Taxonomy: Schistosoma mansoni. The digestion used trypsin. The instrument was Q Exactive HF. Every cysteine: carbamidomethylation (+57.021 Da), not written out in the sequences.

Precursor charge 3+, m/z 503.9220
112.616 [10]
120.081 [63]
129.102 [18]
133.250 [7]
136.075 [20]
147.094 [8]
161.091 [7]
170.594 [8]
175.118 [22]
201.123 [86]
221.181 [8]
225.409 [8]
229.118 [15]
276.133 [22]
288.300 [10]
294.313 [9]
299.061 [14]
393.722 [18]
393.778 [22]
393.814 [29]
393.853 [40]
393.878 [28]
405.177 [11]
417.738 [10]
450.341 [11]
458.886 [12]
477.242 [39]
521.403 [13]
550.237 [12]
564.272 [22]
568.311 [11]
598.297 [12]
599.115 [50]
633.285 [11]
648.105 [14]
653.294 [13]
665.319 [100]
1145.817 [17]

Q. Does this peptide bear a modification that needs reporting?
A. No modification to report.

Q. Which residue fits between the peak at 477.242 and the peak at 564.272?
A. The match is serine (S): gap 87.030, residue mass 87.032.

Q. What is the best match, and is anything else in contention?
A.
1. DLFQELVTSSTNR [99%]

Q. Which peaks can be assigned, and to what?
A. 120.081: imm F, 175.118: y1, 201.123: a2, 229.118: b2, 276.133: FQ internal, 405.177: FQE internal, 477.242: y4, 564.272: y5, 633.285: b5, 665.319: y6